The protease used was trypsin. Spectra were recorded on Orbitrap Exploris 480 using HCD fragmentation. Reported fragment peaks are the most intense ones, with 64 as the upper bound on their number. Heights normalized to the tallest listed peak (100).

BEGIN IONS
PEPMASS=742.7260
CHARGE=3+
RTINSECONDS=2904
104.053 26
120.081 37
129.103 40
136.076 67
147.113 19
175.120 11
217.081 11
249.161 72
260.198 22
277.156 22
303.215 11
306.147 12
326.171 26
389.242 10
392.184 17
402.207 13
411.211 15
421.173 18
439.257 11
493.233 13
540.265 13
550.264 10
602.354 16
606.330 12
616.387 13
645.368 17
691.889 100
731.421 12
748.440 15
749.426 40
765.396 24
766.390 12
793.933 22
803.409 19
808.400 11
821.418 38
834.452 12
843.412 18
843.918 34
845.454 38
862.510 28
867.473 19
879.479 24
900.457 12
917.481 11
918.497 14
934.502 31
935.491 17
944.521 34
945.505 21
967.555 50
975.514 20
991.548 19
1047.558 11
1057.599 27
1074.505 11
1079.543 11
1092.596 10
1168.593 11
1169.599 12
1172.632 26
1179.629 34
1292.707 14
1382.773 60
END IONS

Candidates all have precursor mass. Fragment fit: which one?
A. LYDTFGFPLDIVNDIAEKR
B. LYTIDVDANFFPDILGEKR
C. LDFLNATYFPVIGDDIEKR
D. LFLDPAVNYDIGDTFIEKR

Selected: A, LYDTFGFPLDIVNDIAEKR.

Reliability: 99%
Ions assigned:
691.889	y12++
249.161	a2
136.076	Y immonium
1382.773	y12
845.454	y7
120.081	F immonium
944.521	y8
1057.599	y9
1172.632	y10
326.171	int. PLD
277.156	b2
793.933	y14++
975.514	y17++
867.473	y15++
421.173	int. DTFG
392.184	b3
493.233	b4
616.387	y5
306.147	int. TFG
439.257	int. PLDI
175.120	y1
303.215	y2
217.081	int. DT
Looks chimeric with: SGKGYLNTLISTELFNVLEK/3 at m/z 742.74, with y1 147.113, y3 389.242, y5 602.354, b6 606.330, y6 749.426, b8 821.418, y7 862.510, b9 934.502, y8 991.548, y9 1092.596, y10 1179.629